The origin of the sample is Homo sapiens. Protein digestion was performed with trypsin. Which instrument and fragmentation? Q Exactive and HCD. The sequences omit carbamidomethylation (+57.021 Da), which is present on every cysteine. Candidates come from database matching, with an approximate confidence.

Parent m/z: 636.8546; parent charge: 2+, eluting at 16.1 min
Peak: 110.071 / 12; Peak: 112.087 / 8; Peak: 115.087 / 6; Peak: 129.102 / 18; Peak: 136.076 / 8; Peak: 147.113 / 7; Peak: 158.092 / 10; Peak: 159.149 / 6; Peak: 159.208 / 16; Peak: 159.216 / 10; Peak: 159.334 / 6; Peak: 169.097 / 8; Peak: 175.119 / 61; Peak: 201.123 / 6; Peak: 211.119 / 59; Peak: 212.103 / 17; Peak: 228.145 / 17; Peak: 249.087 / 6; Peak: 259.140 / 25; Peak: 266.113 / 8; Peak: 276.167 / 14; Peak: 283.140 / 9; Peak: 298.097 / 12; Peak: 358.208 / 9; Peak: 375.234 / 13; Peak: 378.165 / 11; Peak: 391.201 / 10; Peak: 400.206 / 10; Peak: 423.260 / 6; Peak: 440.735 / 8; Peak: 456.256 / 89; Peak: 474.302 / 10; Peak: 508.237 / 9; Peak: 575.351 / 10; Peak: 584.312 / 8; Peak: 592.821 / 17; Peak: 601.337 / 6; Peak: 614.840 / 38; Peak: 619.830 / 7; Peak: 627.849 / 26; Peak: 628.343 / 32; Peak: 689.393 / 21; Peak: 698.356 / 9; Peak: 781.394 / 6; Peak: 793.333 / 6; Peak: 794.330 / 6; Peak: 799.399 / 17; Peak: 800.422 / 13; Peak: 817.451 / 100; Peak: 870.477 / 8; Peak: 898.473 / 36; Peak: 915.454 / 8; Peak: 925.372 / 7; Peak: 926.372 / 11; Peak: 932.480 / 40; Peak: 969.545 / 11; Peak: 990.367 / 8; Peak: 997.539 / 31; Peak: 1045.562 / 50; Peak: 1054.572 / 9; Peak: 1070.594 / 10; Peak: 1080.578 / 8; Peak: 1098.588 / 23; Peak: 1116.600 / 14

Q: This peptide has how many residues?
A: 11 residues in total.

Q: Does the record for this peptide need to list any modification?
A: None to report.

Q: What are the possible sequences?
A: ARIDQNTVVTR, probability 99%

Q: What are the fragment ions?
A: imm R-NH3 (112.087), y1-NH3 (158.092), y1 (175.119), int TV (201.123), b2-NH3 (211.119), b2 (228.145), y2-NH3 (259.140), y2 (276.167), y3-NH3 (358.208), y3 (375.234), b7-H2O²⁺ (391.201), b7²⁺ (400.206), b8-H2O²⁺ (440.735), b4 (456.256), y4 (474.302), y5 (575.351), b5 (584.312), y10-NH3²⁺ (592.821), y10²⁺ (601.337), prec-H2O²⁺ (627.849), prec-NH3²⁺ (628.343), y6 (689.393), b6 (698.356), b7-H2O (781.394), b7 (799.399), y7-NH3 (800.422), y7 (817.451), a8 (870.477), b8 (898.473), y8-NH3 (915.454), y8 (932.480), a9 (969.545), b9 (997.539), y9 (1045.562), a10 (1070.594), b10-H2O (1080.578), b10 (1098.588)

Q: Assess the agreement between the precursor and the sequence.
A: Expected m/z 636.8546; deviation 0.0 ppm.

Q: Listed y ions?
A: y1, y2, y3, y4, y5, y6, y7, y8, y9 and y10.